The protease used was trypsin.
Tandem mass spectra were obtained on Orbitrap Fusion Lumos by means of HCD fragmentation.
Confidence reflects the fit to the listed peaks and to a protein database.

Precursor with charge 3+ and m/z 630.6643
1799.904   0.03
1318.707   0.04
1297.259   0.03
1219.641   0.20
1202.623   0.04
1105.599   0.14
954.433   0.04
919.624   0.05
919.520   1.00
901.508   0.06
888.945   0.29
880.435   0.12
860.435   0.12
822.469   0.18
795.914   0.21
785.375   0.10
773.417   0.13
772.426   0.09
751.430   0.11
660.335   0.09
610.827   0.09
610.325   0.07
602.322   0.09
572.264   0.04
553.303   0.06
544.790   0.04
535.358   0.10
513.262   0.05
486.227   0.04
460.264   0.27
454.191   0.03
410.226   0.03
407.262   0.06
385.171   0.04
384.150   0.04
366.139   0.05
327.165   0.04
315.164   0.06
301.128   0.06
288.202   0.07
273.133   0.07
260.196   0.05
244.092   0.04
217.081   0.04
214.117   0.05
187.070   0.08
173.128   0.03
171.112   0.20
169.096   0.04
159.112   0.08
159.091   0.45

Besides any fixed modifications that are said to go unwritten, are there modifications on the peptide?
Nope.

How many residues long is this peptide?
Peptide length = 17 residues.

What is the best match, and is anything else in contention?
1. LGEGNTVNWPATDKFIK (prob. 99%)

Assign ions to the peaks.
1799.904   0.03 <none>
1318.707   0.04 <y11>
1297.259   0.03 <none>
1219.641   0.20 <y10>
1202.623   0.04 <y10-NH3>
1105.599   0.14 <y9>
954.433   0.04 <b9-NH3>
919.624   0.05 <none>
919.520   1.00 <y8>
901.508   0.06 <y8-H2O>
888.945   0.29 <y16++>
880.435   0.12 <y16-NH3++>
860.435   0.12 <y15++>
822.469   0.18 <y7>
795.914   0.21 <y14++>
785.375   0.10 <b8>
773.417   0.13 <none>
772.426   0.09 <none>
751.430   0.11 <y6>
660.335   0.09 <internal PATDKF>
610.827   0.09 <y10++ isotope>
610.325   0.07 <y10++>
602.322   0.09 <none>
572.264   0.04 <b6>
553.303   0.06 <y9++>
544.790   0.04 <y9-NH3++>
535.358   0.10 <y4>
513.262   0.05 <internal PATDK>
486.227   0.04 <none>
460.264   0.27 <y8++>
454.191   0.03 <b5-NH3>
410.226   0.03 <none>
407.262   0.06 <y3>
385.171   0.04 <internal PATD>
384.150   0.04 <none>
366.139   0.05 <none>
327.165   0.04 <none>
315.164   0.06 <internal NTV>
301.128   0.06 <internal NW>
288.202   0.07 <none>
273.133   0.07 <internal NW-CO>
260.196   0.05 <y2>
244.092   0.04 <internal GEG>
217.081   0.04 <internal TD>
214.117   0.05 <internal VN>
187.070   0.08 <internal GE>
173.128   0.03 <none>
171.112   0.20 <b2>
169.096   0.04 <internal PA>
159.112   0.08 <none>
159.091   0.45 <imm. W>

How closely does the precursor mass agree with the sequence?
The calculated value is m/z 630.6634, and the resulting error is +1.5 ppm.